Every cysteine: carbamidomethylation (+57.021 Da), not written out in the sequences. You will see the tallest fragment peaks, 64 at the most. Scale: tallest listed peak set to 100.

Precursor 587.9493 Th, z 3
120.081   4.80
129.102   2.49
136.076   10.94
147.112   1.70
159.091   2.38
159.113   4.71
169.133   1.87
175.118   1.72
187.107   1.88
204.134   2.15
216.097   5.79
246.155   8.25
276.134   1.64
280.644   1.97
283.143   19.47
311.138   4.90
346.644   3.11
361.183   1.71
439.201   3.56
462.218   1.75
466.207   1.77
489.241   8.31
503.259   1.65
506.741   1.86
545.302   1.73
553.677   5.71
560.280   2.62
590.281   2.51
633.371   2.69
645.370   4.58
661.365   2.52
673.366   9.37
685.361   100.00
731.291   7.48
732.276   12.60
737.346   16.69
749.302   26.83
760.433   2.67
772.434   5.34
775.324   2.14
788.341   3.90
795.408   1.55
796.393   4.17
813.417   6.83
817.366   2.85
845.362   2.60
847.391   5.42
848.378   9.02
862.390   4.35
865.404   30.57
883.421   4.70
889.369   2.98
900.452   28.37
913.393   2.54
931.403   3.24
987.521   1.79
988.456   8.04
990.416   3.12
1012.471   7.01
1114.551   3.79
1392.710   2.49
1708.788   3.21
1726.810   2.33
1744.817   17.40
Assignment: QAAFCNGLSQPVQDAR
Confidence in the match: very strong, 99%
Mods: only the fixed ones; Formula: C73H116N24O25S; Precursor error: -0.2 ppm; Backbone bonds with an ion: 8 of 15; Organism: Mus musculus
Identified fragments: 175.118 = y1; 246.155 = y2; 361.183 = y3; 489.241 = y4; 685.361 = y6; 813.417 = y7; 900.452 = y8; 749.302 = b7; 862.390 = b8; 795.408 = y7-18; 796.393 = y7-17; 883.421 = y8-17; 737.346 = y13-18(2+); 731.291 = b7-18; 732.276 = b7-17; 845.362 = b8-17; 931.403 = b9-18; 216.097 = internal-SQ; 120.081 = imm(F)

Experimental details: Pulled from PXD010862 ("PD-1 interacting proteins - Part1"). The origin of the sample is Mus musculus. The study identifies proteins interacting with the coinhibitory receptor PD-1 in primary mouse CD4+ effector T cells by affinity purification of endogenously Twin-Strep-tagged PD-1 followed by mass spectrometry. Cells from PD-1-OST knock-in mice and from wild-type control mice were left unstimulated or treated with pervanadate for 2, 5 or 15 min, in three independent biological replicates. Short-term expanded CD4+ T cells were lysed in n-dodecyl-β-maltoside buffer. Affinity purification was on Strep-Tactin beads with D-biotin elution, then tryptic digestion. Analysis was on an Orbitrap Fusion Lumos using DDA HCD for the spectral library and SWATH-MS for quantification. Sample details: material: CD4+ effector T cells; extract: Strep-Tactin affinity purification of PD-1 complexes. Peptides were produced with trypsin as the protease. Source instrument: Orbitrap Fusion Lumos. These are deconvoluted peaks, so an ion of higher charge, the precursor included, can appear at its 1+ m/z.